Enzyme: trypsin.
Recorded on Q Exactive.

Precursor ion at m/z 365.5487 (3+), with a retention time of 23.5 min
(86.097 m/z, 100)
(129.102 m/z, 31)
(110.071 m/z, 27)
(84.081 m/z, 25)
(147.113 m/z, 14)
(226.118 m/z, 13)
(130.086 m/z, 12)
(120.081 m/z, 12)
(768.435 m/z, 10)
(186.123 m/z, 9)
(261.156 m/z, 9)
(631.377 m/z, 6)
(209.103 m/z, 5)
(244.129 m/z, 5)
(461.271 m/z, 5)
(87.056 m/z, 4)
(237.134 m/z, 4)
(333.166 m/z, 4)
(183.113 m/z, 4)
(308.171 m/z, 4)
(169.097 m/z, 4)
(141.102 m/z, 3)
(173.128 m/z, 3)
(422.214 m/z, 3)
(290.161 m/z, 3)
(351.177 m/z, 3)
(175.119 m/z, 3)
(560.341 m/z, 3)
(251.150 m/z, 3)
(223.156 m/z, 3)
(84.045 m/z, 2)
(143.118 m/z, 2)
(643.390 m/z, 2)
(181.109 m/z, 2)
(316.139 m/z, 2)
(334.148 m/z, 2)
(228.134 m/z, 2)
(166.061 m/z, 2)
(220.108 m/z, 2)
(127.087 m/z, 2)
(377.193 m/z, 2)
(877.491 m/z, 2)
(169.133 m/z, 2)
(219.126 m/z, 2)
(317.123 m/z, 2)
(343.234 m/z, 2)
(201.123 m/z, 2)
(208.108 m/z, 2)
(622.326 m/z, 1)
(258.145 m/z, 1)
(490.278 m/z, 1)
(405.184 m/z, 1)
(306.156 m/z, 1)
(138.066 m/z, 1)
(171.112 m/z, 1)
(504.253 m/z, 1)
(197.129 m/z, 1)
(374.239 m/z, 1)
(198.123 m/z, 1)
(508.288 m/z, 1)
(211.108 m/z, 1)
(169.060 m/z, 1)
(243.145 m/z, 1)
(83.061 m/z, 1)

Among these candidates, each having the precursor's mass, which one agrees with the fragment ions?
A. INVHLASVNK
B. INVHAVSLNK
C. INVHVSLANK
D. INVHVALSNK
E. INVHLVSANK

B fits best. Matching b and y ions: 5 for A, 8 for B, 5 for C, 6 for D and 5 for E.

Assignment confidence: 0.99
Fragment assignments: y1 = 147.113; y2 = 261.156; y3 = 374.239; y4 = 461.271; y5 = 560.341; y6 = 631.377; y7 = 768.435; b2 = 228.134; y1-18 = 129.102; y1-17 = 130.086; y2-18 = 243.145; y2-17 = 244.129; b2-17 = 211.108; internal AV-28 = 143.118; internal AV = 171.112; internal SL-28 = 173.128; internal HA-28 = 181.109; internal SL-18 = 183.113; internal SL = 201.123; internal HA = 209.103; internal VH = 237.134; internal AVS = 258.145; internal VHA = 308.171; internal NVH = 351.177; internal NVHA = 422.214; Imm-K-17 = 84.081; Imm-L/I = 86.097; Imm-N = 87.056; Imm-H = 110.071